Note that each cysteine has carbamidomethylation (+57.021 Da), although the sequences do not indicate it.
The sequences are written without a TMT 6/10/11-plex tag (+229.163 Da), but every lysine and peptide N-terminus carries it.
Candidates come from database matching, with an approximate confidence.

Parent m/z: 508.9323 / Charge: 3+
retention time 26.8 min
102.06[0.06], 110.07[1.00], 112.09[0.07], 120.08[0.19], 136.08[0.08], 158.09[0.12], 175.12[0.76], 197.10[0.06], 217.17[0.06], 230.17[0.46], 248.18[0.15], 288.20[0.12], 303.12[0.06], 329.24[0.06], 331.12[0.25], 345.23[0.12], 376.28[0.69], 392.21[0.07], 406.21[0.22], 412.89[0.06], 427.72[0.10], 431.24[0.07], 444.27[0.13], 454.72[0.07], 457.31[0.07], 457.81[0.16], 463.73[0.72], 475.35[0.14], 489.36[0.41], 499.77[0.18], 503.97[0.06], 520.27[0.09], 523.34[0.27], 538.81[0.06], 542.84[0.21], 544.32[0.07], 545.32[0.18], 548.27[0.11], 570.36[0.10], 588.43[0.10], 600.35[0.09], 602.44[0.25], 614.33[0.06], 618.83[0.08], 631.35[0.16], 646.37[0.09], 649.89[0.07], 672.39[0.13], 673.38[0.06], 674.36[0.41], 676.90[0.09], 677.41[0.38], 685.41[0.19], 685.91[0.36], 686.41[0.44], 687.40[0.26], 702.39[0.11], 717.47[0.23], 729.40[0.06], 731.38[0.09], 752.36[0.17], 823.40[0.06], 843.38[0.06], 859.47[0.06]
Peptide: CGTFGAASLQQR
Probability correct: 0.99
Next best: none in contention
Modifications: only the fixed ones
Calculated mass: 1523.7718 Da
Error: +2.2 ppm
Intensity explained: 20%
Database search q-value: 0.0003
From protein: Dynein axonemal assembly factor 10 (Dnaaf10, A0ABK0LB32)
Neutral mass: 1523.775 Da
Peak identities:
ion	m/z
imm(R-NH3)	112.09
imm(F)	120.08
y1-NH3	158.09
y1	175.12
cleaved tag	230.17
y3	431.24
y4	544.32
b3	548.27
y5-NH3	614.33
y5	631.35
y6	702.39
b5	752.36
b6	823.40

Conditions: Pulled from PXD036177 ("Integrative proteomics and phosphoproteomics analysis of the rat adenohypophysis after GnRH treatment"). The sample material stems from Rattus norvegicus. Sample conditions: material: adenohypophysis; multiplexed conditions: negative control and GnRH (gonadorelin) treated. Digestion of the proteins employed trypsin. Mass spectrometer Q Exactive HF, fragmentation HCD.